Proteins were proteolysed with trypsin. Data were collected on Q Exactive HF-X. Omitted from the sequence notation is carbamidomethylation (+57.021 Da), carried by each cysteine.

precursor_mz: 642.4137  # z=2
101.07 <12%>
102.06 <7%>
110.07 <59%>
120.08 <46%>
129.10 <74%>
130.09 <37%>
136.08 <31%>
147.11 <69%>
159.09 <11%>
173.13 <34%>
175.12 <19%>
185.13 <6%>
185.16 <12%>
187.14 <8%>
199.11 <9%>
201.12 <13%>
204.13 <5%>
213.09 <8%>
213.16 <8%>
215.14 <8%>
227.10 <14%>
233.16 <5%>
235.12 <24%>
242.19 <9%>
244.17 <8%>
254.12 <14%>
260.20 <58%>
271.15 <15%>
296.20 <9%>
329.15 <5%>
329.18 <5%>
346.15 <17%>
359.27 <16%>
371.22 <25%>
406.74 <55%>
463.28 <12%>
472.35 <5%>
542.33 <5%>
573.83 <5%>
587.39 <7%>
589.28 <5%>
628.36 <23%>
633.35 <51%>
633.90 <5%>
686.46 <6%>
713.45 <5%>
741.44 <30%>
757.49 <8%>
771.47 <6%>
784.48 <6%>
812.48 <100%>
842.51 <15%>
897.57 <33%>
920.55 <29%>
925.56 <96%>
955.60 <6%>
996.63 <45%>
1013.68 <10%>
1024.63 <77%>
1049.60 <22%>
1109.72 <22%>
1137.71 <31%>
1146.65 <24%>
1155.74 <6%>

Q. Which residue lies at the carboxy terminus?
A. K, lysine.

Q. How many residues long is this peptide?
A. A total of 11 residues.

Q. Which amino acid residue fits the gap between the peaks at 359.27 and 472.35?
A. Gap of 113.08 observed, consistent with residue mass 113.08 for leucine or isoleucine (L/I).

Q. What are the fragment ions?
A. y1 +K = 147.11, y2 +L = 260.20, y3 +V = 359.27, y4 +I = 472.35, y9 = 1013.68, b2 +NR = 271.15, b5 +PFL = 628.36, b6 +I = 741.44, b6++ = 371.22, b7 +A = 812.48, b7++ = 406.74, b8 +I = 925.56, b8++ = 463.28, b9 +V = 1024.63, b10 +L = 1137.71, y1-H2O = 129.10, y1-NH3 = 130.09, y2-H2O = 242.19, b2-NH3 = 254.12, a6 = 713.45, a7 = 784.48, a8 = 897.57, a9 = 996.63, a10 = 1109.72, parent-NH3++ = 633.90, int(IA) = 185.13, int(IV-CO) = 185.16, int(IV) = 213.16, int(PFLIA) = 542.33, imm F = 120.08

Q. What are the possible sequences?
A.
  NRPFLIAIVLK: very strong, 99%

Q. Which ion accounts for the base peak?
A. The peak at m/z 812.48 is the ion b7, which here means the first 7 residues (NRPFLIA), charge 1+.